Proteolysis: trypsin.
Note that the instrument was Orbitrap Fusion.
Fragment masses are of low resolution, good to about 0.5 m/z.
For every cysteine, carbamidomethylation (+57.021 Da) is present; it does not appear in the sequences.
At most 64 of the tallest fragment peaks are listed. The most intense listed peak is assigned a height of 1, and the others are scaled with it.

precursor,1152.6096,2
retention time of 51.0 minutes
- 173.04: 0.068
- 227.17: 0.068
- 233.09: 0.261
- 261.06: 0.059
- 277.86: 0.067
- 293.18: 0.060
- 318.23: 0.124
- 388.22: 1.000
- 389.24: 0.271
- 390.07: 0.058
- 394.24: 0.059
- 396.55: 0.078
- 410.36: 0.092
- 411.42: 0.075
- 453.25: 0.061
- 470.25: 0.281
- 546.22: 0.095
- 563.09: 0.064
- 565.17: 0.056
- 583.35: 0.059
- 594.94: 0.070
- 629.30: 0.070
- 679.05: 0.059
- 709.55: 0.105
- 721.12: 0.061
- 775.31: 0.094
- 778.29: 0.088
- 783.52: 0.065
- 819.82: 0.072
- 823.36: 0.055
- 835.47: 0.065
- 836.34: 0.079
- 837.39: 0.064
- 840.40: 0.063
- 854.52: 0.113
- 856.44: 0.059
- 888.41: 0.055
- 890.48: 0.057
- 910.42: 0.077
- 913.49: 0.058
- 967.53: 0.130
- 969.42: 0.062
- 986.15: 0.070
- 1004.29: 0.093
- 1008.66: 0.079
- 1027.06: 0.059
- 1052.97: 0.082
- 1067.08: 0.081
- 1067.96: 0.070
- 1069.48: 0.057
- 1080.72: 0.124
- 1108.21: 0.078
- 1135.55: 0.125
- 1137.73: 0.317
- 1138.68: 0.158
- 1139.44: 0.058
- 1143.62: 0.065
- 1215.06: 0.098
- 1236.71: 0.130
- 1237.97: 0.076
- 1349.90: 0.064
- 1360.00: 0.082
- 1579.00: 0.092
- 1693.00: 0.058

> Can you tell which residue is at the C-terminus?
It is arginine (R).

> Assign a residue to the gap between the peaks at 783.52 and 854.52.
The residue matching the gap of 71.00 is alanine (A), residue mass 71.04.

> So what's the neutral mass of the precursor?
From (m/z − 1.00728) × 2 we get 2303.205 Da.

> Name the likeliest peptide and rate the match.
#1 YPGYMNNDLVGLLASLIPTPR (99%)

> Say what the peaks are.
470.25  y4
583.35  y5 +I
783.52  y7 +SL
854.52  y8 +A
967.53  y9 +L
1080.72  y10 +L
1137.73  y11 +G
1236.71  y12 +V
1349.90  y13 +L
1579.00  y15 +ND
1693.00  y16 +N
261.06  b2 +YP
318.23  b3 +G
840.40  b7
823.36  b7-NH3
233.09  a2
1143.62  prec-H2O^2+
1138.68  y11 iso1

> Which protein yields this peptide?
Tubulin gamma-2 chain (TUBG2, P38558), residues 245 to 265; the same sequence is also encoded elsewhere (other genes: 2).

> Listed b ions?
b2, b3 and b7.

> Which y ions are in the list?
y4, y5, y7, y8, y9, y10, y11, y12, y13, y15 and y16.